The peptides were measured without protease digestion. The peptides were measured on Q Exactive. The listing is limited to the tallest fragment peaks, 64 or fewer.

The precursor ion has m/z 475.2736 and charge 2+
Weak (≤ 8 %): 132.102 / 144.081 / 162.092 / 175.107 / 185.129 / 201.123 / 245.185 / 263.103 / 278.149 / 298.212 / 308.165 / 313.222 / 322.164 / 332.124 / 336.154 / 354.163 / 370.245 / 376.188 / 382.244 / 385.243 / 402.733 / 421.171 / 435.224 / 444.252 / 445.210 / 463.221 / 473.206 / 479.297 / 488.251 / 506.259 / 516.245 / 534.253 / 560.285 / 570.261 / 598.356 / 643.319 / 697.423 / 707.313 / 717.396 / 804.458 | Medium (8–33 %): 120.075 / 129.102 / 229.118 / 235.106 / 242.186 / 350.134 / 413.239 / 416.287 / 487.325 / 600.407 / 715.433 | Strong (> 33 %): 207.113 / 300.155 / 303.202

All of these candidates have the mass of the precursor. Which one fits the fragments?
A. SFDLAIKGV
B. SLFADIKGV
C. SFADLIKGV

A: SFDLAIKGV. In terms of matched b and y ions, the counts are 10 for A, 5 for B and 7 for C.

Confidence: very strong, 99%
Annotated peaks:
175.11 y2
303.20 y3
416.29 y4
487.33 y5
600.41 y6
715.43 y7
235.11 b2
350.13 b3
463.22 b4
534.25 b5
697.42 y7-H2O
332.12 b3-H2O
445.21 b4-H2O
516.25 b5-H2O
207.11 a2
435.22 a4
506.26 a5
185.13 int. LA
201.12 int. DL-CO
229.12 int. DL
242.19 int. IK
263.10 int. FD
298.21 int. LAI
300.16 int. DLA
313.22 int. AIK
370.25 int. AIKG
376.19 int. FDL
413.24 int. DLAI
Further peaks fit a co-eluting peptide: M[Oxidation]PDLPHLL, 2+, precursor 476.25. Ions: y1 132.10, y2 245.19, y3 382.24, b4 473.21, y4 479.30, b5 570.26, b6 707.31, y7 804.46